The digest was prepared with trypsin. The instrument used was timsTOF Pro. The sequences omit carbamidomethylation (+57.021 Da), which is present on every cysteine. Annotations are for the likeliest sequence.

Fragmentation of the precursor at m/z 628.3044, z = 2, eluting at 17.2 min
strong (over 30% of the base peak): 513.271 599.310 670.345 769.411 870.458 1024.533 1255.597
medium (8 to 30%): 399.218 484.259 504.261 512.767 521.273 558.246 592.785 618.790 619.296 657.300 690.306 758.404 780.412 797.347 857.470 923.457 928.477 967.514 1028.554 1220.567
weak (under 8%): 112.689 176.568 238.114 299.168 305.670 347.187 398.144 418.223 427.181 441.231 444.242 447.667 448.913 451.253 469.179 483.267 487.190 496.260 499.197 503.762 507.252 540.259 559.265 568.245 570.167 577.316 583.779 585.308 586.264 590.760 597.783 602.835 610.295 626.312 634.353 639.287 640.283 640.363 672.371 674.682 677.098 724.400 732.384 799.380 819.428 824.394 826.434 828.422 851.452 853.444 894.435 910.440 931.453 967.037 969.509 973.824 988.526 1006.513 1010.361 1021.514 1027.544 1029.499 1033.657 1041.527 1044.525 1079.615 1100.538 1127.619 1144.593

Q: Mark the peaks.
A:
ion	m/z
y6	599.310
y7 +A	670.345
y8 +V	769.411
y9 +T	870.458
y10 +P	967.514
y10 2+	484.259
y11 +G	1024.533
y11 2+	512.767
y12 2+ +C	592.785
b5	487.190
b6 +V	586.264
b7 +A	657.300
b11	1029.499
b12 +A	1100.538
y11-H2O	1006.513
y11-H2O 2+	503.762
y12-H2O 2+	583.779
b5-H2O	469.179
b6-H2O	568.245
b7-H2O	639.287
b9-H2O	797.347
b10-H2O	910.440
precursor-H2O 2+	619.296
precursor	1255.597

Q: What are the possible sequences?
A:
#1 ACGPTVAGTITAH [firm]

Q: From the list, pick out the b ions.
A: b5, b6, b7, b11 and b12.

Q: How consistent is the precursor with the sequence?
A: The deviation from the calculated m/z of 628.3086 is -6.7 ppm.

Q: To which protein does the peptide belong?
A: Dihydroorotase (PDIGIT_LOCUS8283, A0A9W4UH29), residues 114 to 126.